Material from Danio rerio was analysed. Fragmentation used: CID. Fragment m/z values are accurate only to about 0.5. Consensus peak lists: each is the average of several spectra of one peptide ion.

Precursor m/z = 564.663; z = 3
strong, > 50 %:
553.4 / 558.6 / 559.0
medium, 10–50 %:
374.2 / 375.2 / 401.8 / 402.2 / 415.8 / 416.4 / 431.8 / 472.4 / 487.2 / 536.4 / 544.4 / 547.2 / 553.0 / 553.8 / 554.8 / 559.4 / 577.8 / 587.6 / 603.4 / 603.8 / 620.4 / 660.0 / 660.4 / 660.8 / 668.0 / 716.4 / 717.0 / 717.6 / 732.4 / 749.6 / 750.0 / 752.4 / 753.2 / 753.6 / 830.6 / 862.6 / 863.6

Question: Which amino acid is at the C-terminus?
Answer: Lysine, written K.

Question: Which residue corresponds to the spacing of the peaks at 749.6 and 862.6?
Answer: Measured gap 113.0 versus residue mass 113.1: a match to leucine or isoleucine (L/I).

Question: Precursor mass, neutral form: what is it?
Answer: (m/z − 1.00728) × 3 = 1690.967 Da.

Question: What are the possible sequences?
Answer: TSAVFNPIIYVLLNK
Confidence: firm, 99%

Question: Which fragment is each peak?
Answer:
y3: 374.2
y4: 487.2
y6: 749.6
y7: 862.6
y7^2: 431.8
b6: 620.4
b8: 830.6
b8^2: 415.8
b9^2: 472.4
b10^2: 553.8
b12^2: 660.0
b13^2: 716.4
b11^2 or b6-NH3: 603.4
parent-H2O^3: 559.0
y7 isotope: 863.6

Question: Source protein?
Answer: Green-sensitive opsin-1 (opn1mw1, Q9W6A5), residues 297 to 311.